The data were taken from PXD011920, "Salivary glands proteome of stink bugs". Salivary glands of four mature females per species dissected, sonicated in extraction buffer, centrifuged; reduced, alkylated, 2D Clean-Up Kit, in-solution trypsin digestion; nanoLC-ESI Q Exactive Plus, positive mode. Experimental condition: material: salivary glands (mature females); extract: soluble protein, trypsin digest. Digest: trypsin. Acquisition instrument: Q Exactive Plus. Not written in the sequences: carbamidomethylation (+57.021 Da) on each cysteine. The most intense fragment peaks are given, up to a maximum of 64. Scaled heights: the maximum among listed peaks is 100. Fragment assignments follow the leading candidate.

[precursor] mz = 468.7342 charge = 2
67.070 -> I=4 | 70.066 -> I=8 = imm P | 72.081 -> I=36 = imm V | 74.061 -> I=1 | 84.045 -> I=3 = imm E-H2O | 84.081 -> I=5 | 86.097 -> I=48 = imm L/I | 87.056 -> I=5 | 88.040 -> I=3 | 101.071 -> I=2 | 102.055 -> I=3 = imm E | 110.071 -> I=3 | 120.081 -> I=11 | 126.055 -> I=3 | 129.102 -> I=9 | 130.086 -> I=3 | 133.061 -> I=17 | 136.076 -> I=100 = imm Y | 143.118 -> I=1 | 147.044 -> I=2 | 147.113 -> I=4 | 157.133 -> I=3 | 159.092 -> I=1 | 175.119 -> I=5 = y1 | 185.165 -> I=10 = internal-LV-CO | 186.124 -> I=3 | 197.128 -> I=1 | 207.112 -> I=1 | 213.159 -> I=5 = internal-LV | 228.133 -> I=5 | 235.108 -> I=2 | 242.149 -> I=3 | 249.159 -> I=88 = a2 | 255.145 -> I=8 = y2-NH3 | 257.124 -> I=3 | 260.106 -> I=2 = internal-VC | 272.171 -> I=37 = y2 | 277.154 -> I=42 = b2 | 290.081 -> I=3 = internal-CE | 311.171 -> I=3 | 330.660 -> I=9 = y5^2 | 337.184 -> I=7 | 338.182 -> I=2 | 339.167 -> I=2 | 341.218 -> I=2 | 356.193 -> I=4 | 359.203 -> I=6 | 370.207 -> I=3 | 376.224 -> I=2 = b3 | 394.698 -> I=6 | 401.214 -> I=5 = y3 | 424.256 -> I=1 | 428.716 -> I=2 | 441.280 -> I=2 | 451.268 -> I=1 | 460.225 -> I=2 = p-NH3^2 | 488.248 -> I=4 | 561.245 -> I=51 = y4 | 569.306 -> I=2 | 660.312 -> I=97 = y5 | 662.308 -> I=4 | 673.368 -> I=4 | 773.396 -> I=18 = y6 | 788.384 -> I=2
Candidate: YLVCEPR
Certainty: 0.99
Modified residues: only the fixed ones | Elemental formula: C41H65N11O12S | Calculated monoisotopic mass: 935.4535 Da | Explained intensity: 79% | Order taken from the database: none